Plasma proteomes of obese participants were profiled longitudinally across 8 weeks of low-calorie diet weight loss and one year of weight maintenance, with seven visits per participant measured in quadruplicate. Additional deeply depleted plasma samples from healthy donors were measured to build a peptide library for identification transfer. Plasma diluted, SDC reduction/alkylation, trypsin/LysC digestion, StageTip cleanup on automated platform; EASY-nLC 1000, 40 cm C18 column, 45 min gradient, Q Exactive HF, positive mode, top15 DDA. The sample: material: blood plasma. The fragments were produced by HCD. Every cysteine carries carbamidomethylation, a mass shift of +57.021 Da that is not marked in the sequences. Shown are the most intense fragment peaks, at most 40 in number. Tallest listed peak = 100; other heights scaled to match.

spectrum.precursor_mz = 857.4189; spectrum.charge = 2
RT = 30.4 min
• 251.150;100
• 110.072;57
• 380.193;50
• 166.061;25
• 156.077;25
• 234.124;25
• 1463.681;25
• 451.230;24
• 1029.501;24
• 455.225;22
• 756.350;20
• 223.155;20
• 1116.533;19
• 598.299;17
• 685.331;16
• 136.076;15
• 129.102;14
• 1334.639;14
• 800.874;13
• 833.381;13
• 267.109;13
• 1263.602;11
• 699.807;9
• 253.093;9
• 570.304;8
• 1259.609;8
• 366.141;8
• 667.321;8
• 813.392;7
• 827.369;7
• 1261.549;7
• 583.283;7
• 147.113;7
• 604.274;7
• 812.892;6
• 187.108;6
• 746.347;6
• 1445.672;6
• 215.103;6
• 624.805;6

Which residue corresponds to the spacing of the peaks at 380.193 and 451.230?
A gap of 71.037 fits alanine (A), residue mass 71.037.

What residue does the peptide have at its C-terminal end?
A, that is, alanine.

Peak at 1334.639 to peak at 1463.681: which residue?
It works out to 129.042, which fits glutamate (E) (residue mass 129.043).

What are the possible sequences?
LHEAFSPVSYQHDLA
Conf.: very strong, 99%
Other candidates: none

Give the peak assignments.
imm H: 110.072
imm Y: 136.076
internal VS: 187.108
a2: 223.155
b2: 251.150
internal HD: 253.093
internal HE: 267.109
b3: 380.193
b4: 451.230
y4: 455.225
a5: 570.304
y5: 583.283
b5: 598.299
b6-H2O: 667.321
b6: 685.331
y6: 746.347
b13 2+: 756.350
y14 2+: 800.874
b14 2+: 812.892
b14 2+ isotope: 813.392
y7: 833.381
y9: 1029.501
y10: 1116.533
b11: 1259.609
y11: 1263.602
y12: 1334.639
y13-H2O: 1445.672
y13: 1463.681